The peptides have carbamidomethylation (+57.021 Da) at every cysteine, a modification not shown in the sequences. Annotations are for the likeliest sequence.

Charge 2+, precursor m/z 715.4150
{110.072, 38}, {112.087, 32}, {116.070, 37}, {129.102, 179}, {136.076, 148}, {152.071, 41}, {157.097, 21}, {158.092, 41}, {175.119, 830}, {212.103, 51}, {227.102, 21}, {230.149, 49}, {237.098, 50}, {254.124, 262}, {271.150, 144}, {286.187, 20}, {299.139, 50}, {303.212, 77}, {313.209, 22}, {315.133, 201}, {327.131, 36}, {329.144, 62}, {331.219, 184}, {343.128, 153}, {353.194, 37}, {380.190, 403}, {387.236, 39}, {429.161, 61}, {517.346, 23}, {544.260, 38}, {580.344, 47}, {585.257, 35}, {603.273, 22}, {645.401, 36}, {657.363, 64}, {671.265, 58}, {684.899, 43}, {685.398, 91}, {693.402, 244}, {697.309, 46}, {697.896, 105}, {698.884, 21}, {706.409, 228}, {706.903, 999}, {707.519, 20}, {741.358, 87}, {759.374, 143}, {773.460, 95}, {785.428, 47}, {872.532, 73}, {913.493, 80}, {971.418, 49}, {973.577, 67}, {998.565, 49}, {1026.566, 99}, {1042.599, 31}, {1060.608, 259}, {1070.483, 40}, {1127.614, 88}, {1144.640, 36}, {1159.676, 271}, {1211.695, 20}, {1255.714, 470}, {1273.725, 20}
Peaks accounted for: 112.087 is imm(R-NH3), 158.092 is y1-NH3, 175.119 is y1, 230.149 is int. TK, 254.124 is b2-NH3, 271.150 is b2, 286.187 is y2-NH3, 303.212 is y2, 353.194 is b3-NH3, 387.236 is y6 2+, 517.346 is y4, 580.344 is y10 2+, 645.401 is y5, 657.363 is b6, 706.409 is parent-H2O 2+, 706.903 is parent-NH3 2+, 773.460 is y6, 785.428 is b7, 872.532 is y7, 913.493 is b8, 973.577 is y8, 998.565 is a9, 1026.566 is b9, 1042.599 is y9-H2O, 1060.608 is y9, 1127.614 is b10, 1159.676 is y10, 1255.714 is b11
Match: NRVSTVQQLTKR (prob. 99%)
Chemical formula: C59H108N22O19 | Calculated mass: 1428.8161 Da | Precursor error: -0.5 ppm | Explained intensity: 61% | Bonds covered: 10 of 11 | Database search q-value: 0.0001 | Precursor neutral mass: 1428.815 Da

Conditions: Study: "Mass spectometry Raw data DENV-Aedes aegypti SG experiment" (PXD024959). The study's record names Aedes aegypti and Dengue virus. Cleavage enzyme: trypsin.